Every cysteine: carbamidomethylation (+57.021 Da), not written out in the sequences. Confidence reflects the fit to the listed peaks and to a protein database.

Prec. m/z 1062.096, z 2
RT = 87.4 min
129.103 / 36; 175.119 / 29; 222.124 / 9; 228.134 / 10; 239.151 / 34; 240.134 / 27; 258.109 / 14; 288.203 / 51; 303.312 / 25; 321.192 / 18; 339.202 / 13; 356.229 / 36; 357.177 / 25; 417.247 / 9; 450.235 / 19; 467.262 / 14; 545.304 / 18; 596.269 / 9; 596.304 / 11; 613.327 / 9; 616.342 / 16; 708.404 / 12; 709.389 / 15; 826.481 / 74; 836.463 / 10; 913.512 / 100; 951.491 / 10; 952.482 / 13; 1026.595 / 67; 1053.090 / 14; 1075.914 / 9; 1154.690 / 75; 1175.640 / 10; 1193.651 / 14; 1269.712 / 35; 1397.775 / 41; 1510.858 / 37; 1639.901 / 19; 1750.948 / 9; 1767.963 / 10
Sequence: QKVQELQDKLSPLAQELR (prob. 0.99)
Molecular formula: C92H159N27O30
Bond coverage: 14 of 17
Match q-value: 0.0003
Species: Bos taurus
Neutral mass: 2122.177 Da
Order taken from the database: Q1-V3, P12-L13
Fragment assignments:
| m/z | ion |
|---|---|
| 175.119 | y1 |
| 288.203 | y2 |
| 417.247 | y3 |
| 545.304 | y4 |
| 616.342 | y5 |
| 826.481 | y7 |
| 913.512 | y8 |
| 1026.595 | y9 |
| 1154.690 | y10 |
| 1269.712 | y11 |
| 1397.775 | y12 |
| 1510.858 | y13 |
| 1639.901 | y14 |
| 1767.963 | y15 |
| 356.229 | b3 |
| 613.327 | b5 |
| 1750.948 | y15-NH3 |
| 239.151 | b2-H2O |
| 240.134 | b2-NH3 |
| 339.202 | b3-NH3 |
| 467.262 | b4-NH3 |
| 596.304 | b5-NH3 |
| 708.404 | b6-H2O |
| 709.389 | b6-NH3 |
| 836.463 | b7-H2O |
| 951.491 | b8-H2O |
| 952.482 | b8-NH3 |
| 1193.651 | b10-NH3 |
| 1053.090 | p-H2O++ |
| 228.134 | int VQ |
| 258.109 | int QE |
| 357.177 | int VQE |

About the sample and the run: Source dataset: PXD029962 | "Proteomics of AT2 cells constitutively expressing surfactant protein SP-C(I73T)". The sample analysed here came from Mus musculus. Proteomic comparison of isolated lung alveolar type 2 cells from postnatal day 21 mice. Mice carry the surfactant protein C I73T knock-in mutation, with or without AT2-specific Emc3 deletion, and are compared with controls. The aim is to see how Emc3 loss changes the proteome altered by the mutation. Conditions of this sample: strain: C57BL/6J; material: isolated lung alveolar type 2 cells; genotype: Sftpc I73T knock-in with Emc3 deletion in AT2 cells (I73T/CreERT;Emc3 flox/flox). Protein digestion was performed with trypsin. Fragmentation by HCD; spectra measured on Q Exactive HF.